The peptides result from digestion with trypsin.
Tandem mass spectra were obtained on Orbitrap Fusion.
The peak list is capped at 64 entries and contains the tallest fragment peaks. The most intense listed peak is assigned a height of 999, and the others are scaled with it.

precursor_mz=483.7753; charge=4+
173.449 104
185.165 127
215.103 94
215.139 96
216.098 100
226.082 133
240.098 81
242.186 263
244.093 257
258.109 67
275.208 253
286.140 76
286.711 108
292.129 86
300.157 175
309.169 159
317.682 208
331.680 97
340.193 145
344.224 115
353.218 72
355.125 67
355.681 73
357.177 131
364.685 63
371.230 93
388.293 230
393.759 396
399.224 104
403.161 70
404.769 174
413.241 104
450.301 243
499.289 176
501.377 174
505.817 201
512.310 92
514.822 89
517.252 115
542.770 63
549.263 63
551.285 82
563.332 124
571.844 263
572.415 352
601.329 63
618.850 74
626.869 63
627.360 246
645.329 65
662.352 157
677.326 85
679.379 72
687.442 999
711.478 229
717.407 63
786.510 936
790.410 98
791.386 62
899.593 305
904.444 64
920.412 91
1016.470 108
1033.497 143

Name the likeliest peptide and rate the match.
* LKEQYQNEIVDALIKK: near certain

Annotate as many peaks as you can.
215.103 = internal VD, 216.098 = internal NE-CO, 226.082 = internal NE-H2O, 240.098 = internal EQ-H2O, 242.186 = b(2), 244.093 = internal NE, 258.109 = internal EQ, 275.208 = y(2), 286.140 = internal VDA, 286.711 = y(5)++, 292.129 = internal QY, 300.157 = internal DAL, 331.680 = b(5)++, 344.224 = y(6)++, 353.218 = b(3)-H2O, 357.177 = internal NEI, 371.230 = b(3), 388.293 = y(3), 393.759 = y(7)++, 399.224 = internal IVDA, 413.241 = internal DALI, 450.301 = y(8)++, 499.289 = b(4), 501.377 = y(4), 505.817 = y(9)-H2O++, 514.822 = y(9)++, 517.252 = b(8)++, 563.332 = y(10)-NH3++, 571.844 = y(10)++, 572.415 = y(5), 626.869 = y(11)-H2O++, 627.360 = y(11)-NH3++, 645.329 = b(5)-NH3, 662.352 = b(5), 687.442 = y(6), 717.407 = y(12)++, 786.510 = y(7), 790.410 = b(6), 899.593 = y(8), 1016.470 = b(8)-NH3, 1033.497 = b(8)

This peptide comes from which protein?
Large ribosomal subunit protein uL5 (rplE, C0CVH4, [Clostridium] asparagiforme), residues 4 to 19.

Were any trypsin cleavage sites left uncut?
The count is 2, after K2 and K15.